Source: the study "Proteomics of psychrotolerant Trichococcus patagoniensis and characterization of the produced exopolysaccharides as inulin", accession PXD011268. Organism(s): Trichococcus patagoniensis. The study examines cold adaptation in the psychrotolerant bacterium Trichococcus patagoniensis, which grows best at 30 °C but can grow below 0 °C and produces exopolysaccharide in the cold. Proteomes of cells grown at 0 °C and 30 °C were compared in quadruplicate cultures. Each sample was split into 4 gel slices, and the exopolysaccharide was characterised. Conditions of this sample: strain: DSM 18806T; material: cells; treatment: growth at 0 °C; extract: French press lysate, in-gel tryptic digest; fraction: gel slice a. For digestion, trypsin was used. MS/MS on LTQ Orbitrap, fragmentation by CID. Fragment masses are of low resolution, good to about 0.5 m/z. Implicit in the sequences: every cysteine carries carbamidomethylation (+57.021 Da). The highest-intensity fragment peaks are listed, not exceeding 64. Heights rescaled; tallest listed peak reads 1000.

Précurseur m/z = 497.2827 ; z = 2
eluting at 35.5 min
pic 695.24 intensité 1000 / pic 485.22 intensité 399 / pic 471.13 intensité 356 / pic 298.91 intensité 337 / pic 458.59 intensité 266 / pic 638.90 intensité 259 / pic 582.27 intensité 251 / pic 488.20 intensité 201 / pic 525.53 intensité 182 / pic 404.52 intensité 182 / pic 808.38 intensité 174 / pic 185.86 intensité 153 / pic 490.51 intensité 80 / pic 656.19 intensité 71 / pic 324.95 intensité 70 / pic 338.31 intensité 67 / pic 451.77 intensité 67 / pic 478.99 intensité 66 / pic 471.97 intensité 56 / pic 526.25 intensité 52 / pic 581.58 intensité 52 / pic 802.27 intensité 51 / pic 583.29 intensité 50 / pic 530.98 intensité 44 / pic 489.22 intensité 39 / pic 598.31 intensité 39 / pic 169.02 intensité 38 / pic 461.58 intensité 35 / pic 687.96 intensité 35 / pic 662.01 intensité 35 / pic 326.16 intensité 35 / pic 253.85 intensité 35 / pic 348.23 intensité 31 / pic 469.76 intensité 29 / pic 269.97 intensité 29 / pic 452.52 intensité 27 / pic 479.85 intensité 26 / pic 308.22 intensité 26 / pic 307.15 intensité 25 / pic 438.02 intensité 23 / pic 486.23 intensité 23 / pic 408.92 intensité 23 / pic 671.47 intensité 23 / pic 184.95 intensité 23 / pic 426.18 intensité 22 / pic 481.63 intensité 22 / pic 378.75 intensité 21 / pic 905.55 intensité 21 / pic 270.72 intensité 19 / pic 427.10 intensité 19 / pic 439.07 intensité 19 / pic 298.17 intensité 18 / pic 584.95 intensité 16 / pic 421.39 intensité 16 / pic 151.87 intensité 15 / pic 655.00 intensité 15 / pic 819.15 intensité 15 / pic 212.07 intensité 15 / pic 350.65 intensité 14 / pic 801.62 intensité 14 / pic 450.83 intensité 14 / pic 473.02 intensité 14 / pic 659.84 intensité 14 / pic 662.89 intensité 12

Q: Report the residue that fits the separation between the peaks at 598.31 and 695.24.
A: Gap: 96.93 | Match: proline (P) | Residue mass: 97.05

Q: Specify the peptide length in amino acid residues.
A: Residue count: 8.

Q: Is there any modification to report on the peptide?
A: None to report.

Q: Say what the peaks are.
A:
m/z 598.31: y4
m/z 695.24: y5
m/z 348.23: y5++
m/z 808.38: y6
m/z 404.52: y6++
m/z 185.86: b2
m/z 298.91: b3
m/z 656.19: b6
m/z 169.02: b2-NH3
m/z 526.25: b5-NH3
m/z 802.27: b7-NH3
m/z 488.20: prec-H2O++

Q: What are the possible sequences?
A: ANLPFIYR [confident]

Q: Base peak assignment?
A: It is y5 at m/z 695.24: the last 5 residues (PFIYR), charge 1+.

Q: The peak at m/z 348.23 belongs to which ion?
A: The peak at m/z 348.23 is the ion y5++, which here means the last 5 residues (PFIYR), charge 2+.

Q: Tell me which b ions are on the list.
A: b2, b3 and b6.

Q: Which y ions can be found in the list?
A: y4, y5 and y6.